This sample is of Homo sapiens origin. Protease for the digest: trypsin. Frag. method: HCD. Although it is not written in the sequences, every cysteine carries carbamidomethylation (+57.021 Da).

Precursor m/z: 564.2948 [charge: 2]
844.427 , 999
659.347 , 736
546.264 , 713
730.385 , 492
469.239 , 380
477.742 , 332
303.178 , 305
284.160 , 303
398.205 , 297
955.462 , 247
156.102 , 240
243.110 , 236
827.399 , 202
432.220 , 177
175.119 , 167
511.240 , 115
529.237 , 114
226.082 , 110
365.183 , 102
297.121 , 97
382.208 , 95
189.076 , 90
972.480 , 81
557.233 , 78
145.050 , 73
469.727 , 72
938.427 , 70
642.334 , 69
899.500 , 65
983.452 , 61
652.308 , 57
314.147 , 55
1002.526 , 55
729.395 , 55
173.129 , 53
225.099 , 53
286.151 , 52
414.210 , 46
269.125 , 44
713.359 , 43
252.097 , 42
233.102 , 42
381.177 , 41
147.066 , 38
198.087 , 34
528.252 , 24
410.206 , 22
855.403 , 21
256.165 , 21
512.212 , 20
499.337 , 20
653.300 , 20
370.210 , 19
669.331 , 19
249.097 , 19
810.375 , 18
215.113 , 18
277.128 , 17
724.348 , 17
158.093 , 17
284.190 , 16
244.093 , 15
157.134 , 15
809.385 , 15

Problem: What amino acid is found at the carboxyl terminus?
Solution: R = arginine.

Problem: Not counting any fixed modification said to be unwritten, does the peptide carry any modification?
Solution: Yes, it bears acetylation on the N-terminus.

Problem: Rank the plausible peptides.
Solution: [+42.0106]-LQNALNEQR, probability 0.99

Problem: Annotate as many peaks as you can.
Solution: 175.119 [y1]; 303.178 [y2]; 432.220 [y3]; 546.264 [y4]; 659.347 [y5]; 730.385 [y6]; 844.427 [y7]; 972.480 [y8]; 156.102 [b1]; 284.160 [b2]; 398.205 [b3]; 469.239 [b4]; 158.093 [y1-17]; 286.151 [y2-17]; 414.210 [y3-18]; 528.252 [y4-18]; 529.237 [y4-17]; 713.359 [y6-17]; 827.399 [y7-17]; 955.462 [y8-17]; 477.742 [y8-18^2+]; 381.177 [b3-17]; 256.165 [a2]; 370.210 [a3]; 215.113 [internal-QN-28]; 226.082 [internal-NE-18]; 243.110 [internal-QN]; 244.093 [internal-NE]; 314.147 [internal-QNA]